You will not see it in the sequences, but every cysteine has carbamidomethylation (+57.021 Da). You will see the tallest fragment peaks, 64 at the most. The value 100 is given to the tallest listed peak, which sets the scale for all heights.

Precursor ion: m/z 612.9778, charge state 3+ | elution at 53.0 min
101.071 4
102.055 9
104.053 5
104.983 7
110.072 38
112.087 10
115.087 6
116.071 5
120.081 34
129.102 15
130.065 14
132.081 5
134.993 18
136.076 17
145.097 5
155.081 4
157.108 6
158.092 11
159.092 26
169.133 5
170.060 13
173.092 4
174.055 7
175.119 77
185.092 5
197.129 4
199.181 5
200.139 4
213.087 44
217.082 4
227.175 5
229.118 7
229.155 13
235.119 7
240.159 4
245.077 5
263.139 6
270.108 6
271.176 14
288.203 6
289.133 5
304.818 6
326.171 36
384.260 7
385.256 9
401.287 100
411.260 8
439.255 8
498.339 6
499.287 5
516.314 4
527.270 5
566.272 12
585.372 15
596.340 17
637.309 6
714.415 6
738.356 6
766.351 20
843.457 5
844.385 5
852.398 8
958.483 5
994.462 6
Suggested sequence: RFFDAELDEESIRPI
Conf.: 99%
Mods: none
Chemical formula: C82H125N21O27
Precursor mass error: +3.4 ppm
Organism: Escherichia coli
Precursor neutral mass: 1835.912 Da
Peak assignments:
m/z 120.081: imm F
m/z 766.351: b(6)
m/z 585.372: y(5)
m/z 229.155: y(2)
m/z 566.272: b(4)
m/z 112.087: imm R-NH3
m/z 102.055: imm E
m/z 385.256: y(3)
m/z 714.415: y(6)
m/z 498.339: y(4)
m/z 994.462: b(8)
m/z 738.356: a(6)
m/z 637.309: b(5)
m/z 958.483: y(8)
m/z 843.457: y(7)

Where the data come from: Sample from Escherichia coli. For digestion, trypsin was used. Spectrometer: Q Exactive.